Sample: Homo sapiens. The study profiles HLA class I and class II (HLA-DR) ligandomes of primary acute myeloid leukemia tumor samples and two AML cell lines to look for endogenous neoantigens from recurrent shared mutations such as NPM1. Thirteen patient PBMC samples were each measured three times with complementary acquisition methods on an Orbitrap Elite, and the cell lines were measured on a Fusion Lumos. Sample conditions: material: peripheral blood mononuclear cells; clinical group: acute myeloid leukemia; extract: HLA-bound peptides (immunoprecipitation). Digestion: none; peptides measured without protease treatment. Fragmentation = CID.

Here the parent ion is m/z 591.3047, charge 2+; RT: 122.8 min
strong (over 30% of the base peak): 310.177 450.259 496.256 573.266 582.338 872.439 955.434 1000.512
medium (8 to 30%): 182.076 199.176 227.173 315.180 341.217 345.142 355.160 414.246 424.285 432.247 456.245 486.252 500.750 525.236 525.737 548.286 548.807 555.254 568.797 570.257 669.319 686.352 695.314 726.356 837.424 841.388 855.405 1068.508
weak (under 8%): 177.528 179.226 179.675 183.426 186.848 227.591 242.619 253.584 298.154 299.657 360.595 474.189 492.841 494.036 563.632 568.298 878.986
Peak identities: 310.177 y2, 496.256 y3, 726.356 y5, 841.388 y6, 955.434 y7, 1068.508 y8, 227.173 b2, 341.217 b3, 456.245 b4, 686.352 b6, 872.439 b7, 1000.512 b8, 570.257 b5-NH3, 669.319 b6-NH3, 855.405 b7-NH3, 315.180 int WK, 414.246 int VWK
Best candidate: ILNDMVWKY
Est. probability: 99%
Competing matches: none
Modifications: none | Molecular formula: C56H84N12O14S | Mass error: -0.2 ppm | Explained intensity: 49% | Cleavages seen: 7 of 8 | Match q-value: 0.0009 | From protein: Mediator of RNA polymerase II transcription subunit 23 (MED23, Q9ULK4) | Organism: Homo sapiens | Measured neutral mass: 1180.595 Da